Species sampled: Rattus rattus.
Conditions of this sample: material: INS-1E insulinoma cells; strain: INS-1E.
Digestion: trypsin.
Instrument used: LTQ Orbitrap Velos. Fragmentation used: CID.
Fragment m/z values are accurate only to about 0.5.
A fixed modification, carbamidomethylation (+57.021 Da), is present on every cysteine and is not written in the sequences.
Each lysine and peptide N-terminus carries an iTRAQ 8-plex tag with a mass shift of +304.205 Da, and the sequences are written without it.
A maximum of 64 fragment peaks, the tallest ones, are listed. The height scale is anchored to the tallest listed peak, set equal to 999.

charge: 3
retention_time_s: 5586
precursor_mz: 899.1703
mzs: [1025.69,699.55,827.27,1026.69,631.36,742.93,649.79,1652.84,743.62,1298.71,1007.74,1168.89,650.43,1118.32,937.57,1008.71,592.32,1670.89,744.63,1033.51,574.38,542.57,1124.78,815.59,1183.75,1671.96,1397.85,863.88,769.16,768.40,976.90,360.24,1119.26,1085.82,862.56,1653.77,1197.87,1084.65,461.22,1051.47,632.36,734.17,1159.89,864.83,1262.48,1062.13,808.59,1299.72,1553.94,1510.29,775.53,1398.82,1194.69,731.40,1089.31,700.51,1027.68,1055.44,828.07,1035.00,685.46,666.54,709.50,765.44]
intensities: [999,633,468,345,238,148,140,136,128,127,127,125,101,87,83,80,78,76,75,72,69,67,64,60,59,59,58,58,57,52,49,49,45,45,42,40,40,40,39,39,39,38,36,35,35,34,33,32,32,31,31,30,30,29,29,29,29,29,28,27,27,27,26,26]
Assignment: GIAYVEFVDVSSVPLAIGLTGQR 0.99
PTMs: only the fixed ones | Chemical formula: C116[13C]7H199N30[15N]O36 | Explained intensity: 74% | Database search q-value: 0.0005 | Protein match: RNA-binding protein 39 (Rbm39, Q5BJP4) | Protein positions: 195-217 | Neutral mass: 2694.489 Da | Residues the ladder does not order: G1-Y4, P14-L15, A16-I17, G21-R23
Peak identities: 360.24 = y3+ | 461.22 = y4+ | 574.38 = y5+ | 631.36 = y6+ | 632.36 = y6+ iso1 | 649.79 = y13++ | 699.55 = y14++ | 709.50 = b4+ | 742.93 = b11++ | 808.59 = b5+ | 815.59 = y8+ | 827.27 = b13-H2O++ | 937.57 = b6+ | 1007.74 = y10-H2O+ | 1008.71 = y10-H2O+ iso1 | 1025.69 = y10+ | 1026.69 = y10+ iso1 | 1084.65 = b7+ | 1118.32 = b19++ | 1124.78 = y11+ | 1168.89 = b20++ | 1183.75 = b8+ | 1194.69 = y12-NH3+ | 1298.71 = b9+ or y13+ | 1553.94 = b12-H2O+ | 1652.84 = b13-H2O+ | 1653.77 = b13-H2O+ iso1 | 1670.89 = b13+ | 1671.96 = b13+ iso1